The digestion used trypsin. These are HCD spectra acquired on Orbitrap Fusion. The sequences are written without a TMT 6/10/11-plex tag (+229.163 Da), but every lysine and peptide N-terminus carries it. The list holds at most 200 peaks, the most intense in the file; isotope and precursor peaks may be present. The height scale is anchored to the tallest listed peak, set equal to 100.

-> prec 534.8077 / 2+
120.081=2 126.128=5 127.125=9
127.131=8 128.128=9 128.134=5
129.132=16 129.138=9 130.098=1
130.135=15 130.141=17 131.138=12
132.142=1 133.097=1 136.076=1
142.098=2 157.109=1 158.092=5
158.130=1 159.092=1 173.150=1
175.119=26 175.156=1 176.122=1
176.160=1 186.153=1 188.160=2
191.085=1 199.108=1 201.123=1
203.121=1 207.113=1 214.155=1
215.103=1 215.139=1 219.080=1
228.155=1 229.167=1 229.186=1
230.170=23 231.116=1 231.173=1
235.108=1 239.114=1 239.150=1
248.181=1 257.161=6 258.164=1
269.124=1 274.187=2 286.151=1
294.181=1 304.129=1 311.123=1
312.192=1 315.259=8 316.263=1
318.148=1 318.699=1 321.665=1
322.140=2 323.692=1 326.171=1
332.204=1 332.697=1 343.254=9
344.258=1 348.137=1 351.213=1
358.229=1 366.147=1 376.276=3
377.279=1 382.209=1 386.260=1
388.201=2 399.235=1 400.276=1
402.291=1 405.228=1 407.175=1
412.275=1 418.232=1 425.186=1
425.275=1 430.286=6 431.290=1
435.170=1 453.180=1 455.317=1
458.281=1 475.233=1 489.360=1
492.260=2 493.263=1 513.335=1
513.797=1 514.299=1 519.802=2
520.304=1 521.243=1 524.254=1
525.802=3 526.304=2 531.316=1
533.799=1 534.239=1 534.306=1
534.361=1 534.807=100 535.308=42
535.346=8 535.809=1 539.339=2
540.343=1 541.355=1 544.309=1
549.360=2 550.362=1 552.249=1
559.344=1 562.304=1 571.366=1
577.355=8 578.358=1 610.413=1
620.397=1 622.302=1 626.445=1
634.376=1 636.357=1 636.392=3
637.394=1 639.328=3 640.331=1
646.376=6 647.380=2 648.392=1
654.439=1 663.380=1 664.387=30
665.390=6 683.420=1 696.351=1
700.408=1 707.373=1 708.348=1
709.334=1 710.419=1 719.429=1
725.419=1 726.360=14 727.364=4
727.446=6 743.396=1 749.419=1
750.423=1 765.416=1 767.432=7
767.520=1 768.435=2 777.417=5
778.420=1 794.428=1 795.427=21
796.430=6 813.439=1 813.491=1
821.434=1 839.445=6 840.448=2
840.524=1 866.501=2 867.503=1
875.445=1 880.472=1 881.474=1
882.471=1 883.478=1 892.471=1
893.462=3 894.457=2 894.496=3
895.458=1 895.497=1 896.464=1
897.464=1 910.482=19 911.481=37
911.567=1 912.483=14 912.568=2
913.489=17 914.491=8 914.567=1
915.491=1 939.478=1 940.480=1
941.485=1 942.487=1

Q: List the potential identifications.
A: LSFSMVR
P(correct): 99%
Alternative assignments: none

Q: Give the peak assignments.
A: prec 2+ 534.81, prec 2+ isotope 535.31, b4 664.39, y1 175.12, cleaved tag 230.17, b5 795.43, reporter 130.14, reporter 129.13, reporter 130.14, y6 726.36, reporter 131.14, reporter 127.13, reporter 128.13, reporter 129.14, b1 343.25, b3 577.36, a1 315.26, reporter 127.13, a5 767.43, b4 isotope 665.39, b4-H2O 646.38, b5 isotope 796.43, y2-NH3 257.16, b2 430.29, b5-H2O 777.42, y1-NH3 158.09, reporter 126.13, reporter 128.13, y6 isotope 727.36, prec-H2O 2+ 525.80, b6 894.50, a4 636.39, y5 639.33, y4 492.26, a3 549.36, int(SFS) 322.14, a5 isotope 768.44, y2 274.19, immonium F 120.08, y3-NH3 388.20, a6 866.50, b4-H2O isotope 647.38, prec-H2O 2+ isotope 526.30, b3 isotope 578.36, int(MV-CO) 203.12, y3 405.23, b5-H2O isotope 778.42, int(SFS-H2O) 304.13, y4-NH3 475.23, int(SM) 219.08, b6 isotope 895.50, int(SF) 235.11, int(SFSM) 453.18, int(MV) 231.12, y1 isotope 176.12, b3-H2O 559.34, y6-H2O 708.35, int(SF-CO) 207.11, cleaved tag isotope 231.17, a2 402.29, b2 isotope 431.29, a6 isotope 867.50, b1 isotope 344.26, b2-H2O 412.28, y5-NH3 622.30, y5 isotope 640.33, y6-NH3 709.33, a1 isotope 316.26, a4 isotope 637.39, int(FSM-H2O) 348.14, int(SMV) 318.15, y2-NH3 isotope 258.16, a3 isotope 550.36, y1-H2O 157.11, prec 2+ 2nd isotope 535.81, int(FSM) 366.15, int(SM-CO) 191.09, y4 isotope 493.26, reporter isotope 132.14

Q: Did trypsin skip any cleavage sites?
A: It has none.

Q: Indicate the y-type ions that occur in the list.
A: y1, y2, y3, y4, y5 and y6.